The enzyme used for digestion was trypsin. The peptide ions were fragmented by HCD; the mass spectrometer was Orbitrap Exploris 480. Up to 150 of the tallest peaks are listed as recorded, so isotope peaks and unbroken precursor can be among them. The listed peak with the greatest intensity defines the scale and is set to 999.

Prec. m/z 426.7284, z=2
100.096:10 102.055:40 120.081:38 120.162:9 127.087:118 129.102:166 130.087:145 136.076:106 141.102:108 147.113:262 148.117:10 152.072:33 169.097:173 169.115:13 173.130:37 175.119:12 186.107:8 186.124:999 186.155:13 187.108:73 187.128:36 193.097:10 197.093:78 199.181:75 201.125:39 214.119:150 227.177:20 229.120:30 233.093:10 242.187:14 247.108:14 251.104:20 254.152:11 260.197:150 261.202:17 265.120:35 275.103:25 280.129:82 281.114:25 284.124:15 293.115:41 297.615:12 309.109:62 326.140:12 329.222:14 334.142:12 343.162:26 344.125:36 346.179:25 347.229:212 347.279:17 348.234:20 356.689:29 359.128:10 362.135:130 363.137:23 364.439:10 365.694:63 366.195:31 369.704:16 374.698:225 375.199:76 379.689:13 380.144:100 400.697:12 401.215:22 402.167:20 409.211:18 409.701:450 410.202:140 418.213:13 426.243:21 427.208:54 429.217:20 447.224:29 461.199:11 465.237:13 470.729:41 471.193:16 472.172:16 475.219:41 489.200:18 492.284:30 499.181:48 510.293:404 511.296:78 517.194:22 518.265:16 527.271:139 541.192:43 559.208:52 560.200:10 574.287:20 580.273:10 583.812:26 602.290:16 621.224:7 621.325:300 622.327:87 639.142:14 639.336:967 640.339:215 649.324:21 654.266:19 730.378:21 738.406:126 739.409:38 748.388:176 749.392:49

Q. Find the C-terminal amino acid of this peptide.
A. Lysine (K).

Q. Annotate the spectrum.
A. 147.113 (y1), 260.197 (y2), 347.229 (y3), 510.293 (y4), 639.336 (y5), 738.406 (y6), 369.704 (y6++), 214.119 (b2), 343.162 (b3), 129.102 (y1-H2O), 130.087 (y1-NH3), 242.187 (y2-H2O), 329.222 (y3-H2O), 492.284 (y4-H2O), 621.325 (y5-H2O), 197.093 (b2-NH3), 489.200 (b4-NH3), 186.124 (a2), 418.213 (parent-NH3++), 173.130 (int SI-CO), 201.125 (int SI), 229.120 (int VE), 233.093 (int YS-H2O), 251.104 (int YS), 265.120 (int EY-CO), 275.103 (int EY-H2O), 293.115 (int EY), 362.135 (int EYS-H2O), 380.144 (int EYS), 102.055 (imm E), 136.076 (imm Y), 148.117 (y1 iso1), 187.128 (a2 iso1), 261.202 (y2 iso1), 348.234 (y3 iso1), 363.137 (int EYS-H2O iso1), 511.296 (y4 iso1), 622.327 (y5-H2O iso1), 640.339 (y5 iso1), 739.409 (y6 iso1)

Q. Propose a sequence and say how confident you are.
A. NVEYSIK (0.99)

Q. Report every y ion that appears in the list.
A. y1, y2, y3, y4, y5 and y6.

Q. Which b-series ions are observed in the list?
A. b2 and b3.

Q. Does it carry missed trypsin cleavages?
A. Count: 0.

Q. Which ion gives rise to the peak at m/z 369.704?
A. That peak, m/z 369.704, is y6++: the last 6 residues (VEYSIK), charge 2+.